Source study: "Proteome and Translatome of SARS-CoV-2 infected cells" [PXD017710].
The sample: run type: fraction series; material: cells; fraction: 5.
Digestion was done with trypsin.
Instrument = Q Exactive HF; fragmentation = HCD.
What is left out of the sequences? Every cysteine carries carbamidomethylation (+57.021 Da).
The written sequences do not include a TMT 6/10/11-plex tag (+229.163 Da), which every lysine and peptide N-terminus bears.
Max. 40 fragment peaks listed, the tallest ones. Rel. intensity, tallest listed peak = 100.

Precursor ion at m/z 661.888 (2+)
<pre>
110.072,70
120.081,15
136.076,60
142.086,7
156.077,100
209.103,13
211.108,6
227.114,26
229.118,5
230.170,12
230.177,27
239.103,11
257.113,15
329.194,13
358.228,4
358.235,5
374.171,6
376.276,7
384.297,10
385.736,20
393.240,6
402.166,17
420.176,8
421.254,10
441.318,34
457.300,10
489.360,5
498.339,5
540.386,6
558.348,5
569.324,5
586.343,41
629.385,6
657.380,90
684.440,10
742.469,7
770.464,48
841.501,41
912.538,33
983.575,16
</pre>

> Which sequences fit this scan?
GAVEALAAALAH
Confidence: confident

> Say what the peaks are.
110.072 Imm-H, 156.077 y1+, 209.103 y2-H2O+, 211.108 int(VE-H2O), 227.114 y2+, 229.118 int(VE), 230.170 cleaved tag, 358.228 b2+, 457.300 b3+, 558.348 a4+, 586.343 b4+, 629.385 a5+, 657.380 b5+, 742.469 a6+, 770.464 b6+, 841.501 b7+, 912.538 b8+, 983.575 b9+

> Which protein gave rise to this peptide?
Nucleolar RNA helicase 2 (DDX21, Q9NR30), residues 606 to 617.

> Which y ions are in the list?
y1 and y2.

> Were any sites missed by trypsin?
None were missed.

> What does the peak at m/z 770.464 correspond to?
The signal at m/z 770.464 is annotated b6+: the first 6 residues (GAVEAL), charge 1+.